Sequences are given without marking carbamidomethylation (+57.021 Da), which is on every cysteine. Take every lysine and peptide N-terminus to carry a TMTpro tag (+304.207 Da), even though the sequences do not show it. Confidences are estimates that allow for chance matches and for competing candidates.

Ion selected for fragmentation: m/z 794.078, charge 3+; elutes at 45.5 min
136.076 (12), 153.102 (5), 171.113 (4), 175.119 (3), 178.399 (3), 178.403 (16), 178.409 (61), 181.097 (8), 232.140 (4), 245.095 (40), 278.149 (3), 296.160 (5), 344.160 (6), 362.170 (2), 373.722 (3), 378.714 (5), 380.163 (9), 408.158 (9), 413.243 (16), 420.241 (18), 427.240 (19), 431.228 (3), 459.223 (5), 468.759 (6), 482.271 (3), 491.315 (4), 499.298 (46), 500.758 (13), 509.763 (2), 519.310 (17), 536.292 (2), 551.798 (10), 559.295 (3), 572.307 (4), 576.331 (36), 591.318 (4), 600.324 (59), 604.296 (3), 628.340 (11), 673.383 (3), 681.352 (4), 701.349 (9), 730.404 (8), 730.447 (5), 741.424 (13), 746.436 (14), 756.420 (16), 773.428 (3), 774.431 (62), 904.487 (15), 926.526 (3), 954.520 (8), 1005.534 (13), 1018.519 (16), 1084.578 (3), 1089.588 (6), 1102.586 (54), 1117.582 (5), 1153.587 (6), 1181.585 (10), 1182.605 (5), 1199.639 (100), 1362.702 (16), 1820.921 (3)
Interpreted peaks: 136.076 [immonium Y], 171.113 [int(GI)], 175.119 [y1], 232.140 [y2], 245.095 [int(PM[Oxidation])], 278.149 [int(PTP-H2O)], 296.160 [int(PTP)], 344.160 [int(PTY-H2O)], 362.170 [int(PTY)], 408.158 [int(PM[Oxidation]Y)], 420.241 [b1], 459.223 [int(YPPT)], 482.271 [y5-NH3], 491.315 [a2], 499.298 [y5], 519.310 [b2], 551.798 [y10++], 572.307 [int(PPTYL)], 576.331 [b3], 591.318 [y11-H2O++], 600.324 [y11++], 604.296 [int(PTYLE)], 628.340 [y6], 673.383 [b4], 701.349 [int(PPTYLE)], 741.424 [y7], 746.436 [a5], 756.420 [b5-H2O], 774.431 [b5], 904.487 [y8], 954.520 [b7-CH4SO], 1005.534 [y9], 1018.519 [b7], 1084.578 [y10-H2O], 1102.586 [y10], 1117.582 [b8-CH4SO], 1153.587 [a8], 1181.585 [b8], 1182.605 [y11-NH3], 1199.639 [y11], 1362.702 [y12]
Best match: DVGPTPM[Oxidation]YPPTYLEPGIGR
How sure: very high, 99%
Mods: oxidation on M7
Elemental formula: C102[13C]7H167N23[15N]2O32S
Calculated monoisotopic mass: 2379.2105 Da
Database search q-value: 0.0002
Organism: Homo sapiens
Observed mass: 2379.212 Da
Residues the ladder does not order: P6-M7, P15-I17

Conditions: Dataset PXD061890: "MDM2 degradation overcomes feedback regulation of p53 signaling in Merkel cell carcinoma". Sample source (organism): Homo sapiens. Digestion of the proteins employed trypsin. Mass spectrometer Orbitrap Fusion Lumos, fragmentation HCD.